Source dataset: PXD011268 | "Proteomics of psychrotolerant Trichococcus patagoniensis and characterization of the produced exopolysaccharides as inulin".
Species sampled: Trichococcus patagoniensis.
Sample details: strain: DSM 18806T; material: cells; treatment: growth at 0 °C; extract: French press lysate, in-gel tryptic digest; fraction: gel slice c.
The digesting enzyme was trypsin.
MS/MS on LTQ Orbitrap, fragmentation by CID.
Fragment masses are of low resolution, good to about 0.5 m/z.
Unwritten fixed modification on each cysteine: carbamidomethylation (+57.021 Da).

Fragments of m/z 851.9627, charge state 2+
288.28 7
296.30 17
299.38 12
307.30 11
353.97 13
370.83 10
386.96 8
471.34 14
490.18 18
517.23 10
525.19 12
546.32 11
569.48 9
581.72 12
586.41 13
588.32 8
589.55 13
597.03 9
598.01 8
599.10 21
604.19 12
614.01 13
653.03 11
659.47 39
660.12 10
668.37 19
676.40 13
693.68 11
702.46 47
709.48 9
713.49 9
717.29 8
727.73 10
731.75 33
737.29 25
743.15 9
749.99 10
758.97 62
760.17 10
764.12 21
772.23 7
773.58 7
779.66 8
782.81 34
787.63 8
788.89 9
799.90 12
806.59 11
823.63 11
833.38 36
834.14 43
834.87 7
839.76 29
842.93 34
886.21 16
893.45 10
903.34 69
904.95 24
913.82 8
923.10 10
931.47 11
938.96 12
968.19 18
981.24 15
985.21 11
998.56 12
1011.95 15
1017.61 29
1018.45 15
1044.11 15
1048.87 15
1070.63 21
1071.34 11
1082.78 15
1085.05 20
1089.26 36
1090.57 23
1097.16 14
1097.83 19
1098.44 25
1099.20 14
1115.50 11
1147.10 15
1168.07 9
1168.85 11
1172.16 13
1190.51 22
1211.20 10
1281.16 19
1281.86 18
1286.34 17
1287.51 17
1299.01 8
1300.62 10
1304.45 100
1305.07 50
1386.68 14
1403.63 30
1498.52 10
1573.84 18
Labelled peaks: 517.23 y4, 588.32 y5, 659.47 y6, 903.34 y8, 1089.26 y10, 1190.51 y11, 1304.45 y12, 1403.63 y13, 702.46 y13(2+), 758.97 y14(2+), 614.01 b6, 931.47 b9, 1115.50 b11, 386.96 y3-NH3, 1287.51 y12-NH3, 597.03 b6-NH3, 1098.44 b11-NH3, 842.93 precursor-H2O(2+)
First choice: GELVNTADMLAALKEK (0.99)
Chemical formula: C73H127N19O25S
Monoisotopic mass: 1701.8971 Da
Precursor error: +8.1 ppm
Explained intensity: 31%
Bonds covered: 10 of 15
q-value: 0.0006
Observed mass: 1701.911 Da
Residues the ladder does not order: G1-E2, A7-D8, L13-K16